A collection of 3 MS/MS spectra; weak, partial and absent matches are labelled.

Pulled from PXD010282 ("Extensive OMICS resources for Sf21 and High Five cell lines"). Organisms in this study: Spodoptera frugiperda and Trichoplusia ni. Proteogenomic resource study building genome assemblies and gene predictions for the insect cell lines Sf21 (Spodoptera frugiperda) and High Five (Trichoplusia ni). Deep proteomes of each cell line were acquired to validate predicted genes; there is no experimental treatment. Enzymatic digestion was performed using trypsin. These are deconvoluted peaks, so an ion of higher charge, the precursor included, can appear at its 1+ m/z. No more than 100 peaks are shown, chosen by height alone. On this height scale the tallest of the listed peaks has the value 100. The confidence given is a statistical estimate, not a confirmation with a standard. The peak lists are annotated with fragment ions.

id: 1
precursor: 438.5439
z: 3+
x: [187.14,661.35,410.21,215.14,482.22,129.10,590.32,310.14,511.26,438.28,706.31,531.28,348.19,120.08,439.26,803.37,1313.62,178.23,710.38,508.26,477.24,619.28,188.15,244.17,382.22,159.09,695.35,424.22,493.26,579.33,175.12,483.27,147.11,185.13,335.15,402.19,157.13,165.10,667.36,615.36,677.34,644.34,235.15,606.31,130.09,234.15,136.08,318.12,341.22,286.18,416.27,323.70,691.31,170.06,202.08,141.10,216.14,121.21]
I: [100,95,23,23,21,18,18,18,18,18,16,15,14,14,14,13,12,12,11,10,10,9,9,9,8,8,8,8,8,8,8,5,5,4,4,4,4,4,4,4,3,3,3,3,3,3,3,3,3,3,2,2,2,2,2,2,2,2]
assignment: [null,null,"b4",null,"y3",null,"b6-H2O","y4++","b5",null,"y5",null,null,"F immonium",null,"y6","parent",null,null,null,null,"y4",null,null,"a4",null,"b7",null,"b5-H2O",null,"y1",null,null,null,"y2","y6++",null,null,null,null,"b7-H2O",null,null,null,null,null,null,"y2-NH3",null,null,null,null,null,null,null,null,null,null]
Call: RN(-nh3)GVTPSHFC(cam)R (confidence 0.70)

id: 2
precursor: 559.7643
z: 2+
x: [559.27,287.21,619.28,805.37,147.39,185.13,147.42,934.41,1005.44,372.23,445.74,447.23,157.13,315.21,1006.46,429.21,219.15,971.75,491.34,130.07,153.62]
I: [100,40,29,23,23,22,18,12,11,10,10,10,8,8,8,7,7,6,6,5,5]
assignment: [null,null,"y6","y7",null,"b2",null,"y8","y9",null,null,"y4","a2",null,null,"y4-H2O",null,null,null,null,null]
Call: IAEWGN(deam)GNTR (confidence 0.95)
Formula: C47H71N15O17
Error: -1.1 ppm
Explained intensity: 33%

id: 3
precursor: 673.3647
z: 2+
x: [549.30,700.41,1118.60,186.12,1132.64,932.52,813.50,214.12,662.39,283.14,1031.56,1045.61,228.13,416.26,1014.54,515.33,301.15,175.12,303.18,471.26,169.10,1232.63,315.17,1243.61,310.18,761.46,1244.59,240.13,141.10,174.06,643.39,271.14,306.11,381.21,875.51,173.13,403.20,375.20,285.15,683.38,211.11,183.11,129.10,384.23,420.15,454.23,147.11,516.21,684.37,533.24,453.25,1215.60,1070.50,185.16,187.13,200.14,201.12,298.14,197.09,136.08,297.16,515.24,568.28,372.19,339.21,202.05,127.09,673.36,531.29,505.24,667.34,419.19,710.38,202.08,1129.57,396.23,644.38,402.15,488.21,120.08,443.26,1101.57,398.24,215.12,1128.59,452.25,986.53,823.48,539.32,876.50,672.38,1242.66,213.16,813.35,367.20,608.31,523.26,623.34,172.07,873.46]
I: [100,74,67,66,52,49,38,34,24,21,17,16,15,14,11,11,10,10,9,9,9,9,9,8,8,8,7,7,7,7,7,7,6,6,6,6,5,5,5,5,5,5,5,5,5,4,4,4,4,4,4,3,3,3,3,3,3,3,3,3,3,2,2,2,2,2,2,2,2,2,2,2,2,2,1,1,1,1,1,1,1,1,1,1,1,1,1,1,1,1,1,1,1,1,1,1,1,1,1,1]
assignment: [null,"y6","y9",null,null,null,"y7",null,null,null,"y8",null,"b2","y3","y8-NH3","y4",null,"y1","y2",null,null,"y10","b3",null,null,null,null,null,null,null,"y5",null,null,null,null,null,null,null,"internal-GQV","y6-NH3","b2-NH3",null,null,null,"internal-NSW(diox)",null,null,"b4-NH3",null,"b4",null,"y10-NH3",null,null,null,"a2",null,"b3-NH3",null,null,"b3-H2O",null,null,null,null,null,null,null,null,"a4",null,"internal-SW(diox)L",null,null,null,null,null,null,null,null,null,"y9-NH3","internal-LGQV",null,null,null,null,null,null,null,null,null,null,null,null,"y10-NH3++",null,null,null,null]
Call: LNSW(diox)LGQVLQR (confidence 0.90)
Formula: C59H96N18O18
Error: -0.1 ppm
Explained intensity: 37%